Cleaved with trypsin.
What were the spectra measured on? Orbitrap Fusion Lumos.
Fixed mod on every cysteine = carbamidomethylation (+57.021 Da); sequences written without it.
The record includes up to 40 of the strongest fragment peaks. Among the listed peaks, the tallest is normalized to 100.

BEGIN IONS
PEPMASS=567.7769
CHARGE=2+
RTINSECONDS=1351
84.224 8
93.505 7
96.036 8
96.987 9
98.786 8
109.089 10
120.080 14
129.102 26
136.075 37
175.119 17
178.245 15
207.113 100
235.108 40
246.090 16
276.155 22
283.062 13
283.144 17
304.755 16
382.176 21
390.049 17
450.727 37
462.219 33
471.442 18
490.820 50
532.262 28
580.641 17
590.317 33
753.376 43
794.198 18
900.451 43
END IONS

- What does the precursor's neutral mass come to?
  By the relation M = (m/z − 1.00728) × 2, M is 1133.539 Da.

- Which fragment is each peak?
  [(276.155, "y2"), (462.219, "y4"), (590.317, "y5"), (753.376, "y6"), (900.451, "y7"), (450.727, "y7 2+"), (532.262, "y8 2+"), (235.108, "b2"), (382.176, "b3"), (129.102, "y1-H2O"), (207.113, "a2"), (120.080, "Imm-F"), (136.075, "Imm-Y")]

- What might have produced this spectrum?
  1) AYFYKGEEK | near certain, 99%

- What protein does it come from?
  Na(+)-translocating NADH-quinone reductase subunit D (nqrD, A0A0H5B443), residues 201 to 209.

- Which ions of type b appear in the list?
  b2 and b3.

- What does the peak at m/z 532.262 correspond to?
  The peak at m/z 532.262 belongs to y8 2+, i.e. the last 8 residues (YFYKGEEK), charge 2+.

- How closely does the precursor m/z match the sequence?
  The error is -0.1 ppm, given a calculated m/z of 567.7769.